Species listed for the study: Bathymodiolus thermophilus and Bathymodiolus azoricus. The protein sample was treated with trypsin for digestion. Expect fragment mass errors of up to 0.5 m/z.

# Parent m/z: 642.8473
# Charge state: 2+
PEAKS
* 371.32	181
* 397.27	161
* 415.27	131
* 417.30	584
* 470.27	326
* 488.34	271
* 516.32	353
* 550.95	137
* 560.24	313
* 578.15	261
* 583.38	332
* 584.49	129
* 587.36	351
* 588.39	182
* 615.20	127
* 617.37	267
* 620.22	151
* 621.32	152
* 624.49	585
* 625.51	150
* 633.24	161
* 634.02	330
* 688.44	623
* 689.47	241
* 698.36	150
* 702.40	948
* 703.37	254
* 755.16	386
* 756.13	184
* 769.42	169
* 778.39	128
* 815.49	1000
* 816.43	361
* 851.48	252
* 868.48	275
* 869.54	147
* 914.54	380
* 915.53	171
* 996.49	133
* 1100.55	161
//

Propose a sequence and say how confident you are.
LAGEVLDAVQNR - very high

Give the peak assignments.
815.49,y(7)
702.40,y(6)
417.30,y(3)
914.54,y(8)
816.43,y(7) iso1
516.32,y(4)
587.36,y(5)
583.38,b(6)
634.02,parent-H2O(2+)
470.27,b(5)
868.48,b(9)
703.37,y(6) iso1
588.39,y(5) iso1
371.32,b(4)
915.53,y(8) iso1
769.42,b(8)
1100.55,y(10)
698.36,b(7)
869.54,b(9) iso1
550.95,y(10)(2+)
996.49,b(10)
584.49,b(6) iso1

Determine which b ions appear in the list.
b4, b5, b6, b7, b8, b9 and b10.

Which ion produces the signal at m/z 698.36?
m/z: 698.36 | Ion: b(7) | Description: the first 7 residues (LAGEVLD), charge 1+

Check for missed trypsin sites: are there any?
No missed cleavages.

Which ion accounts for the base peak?
m/z 815.49: y(7), the last 7 residues (LDAVQNR), charge 1+.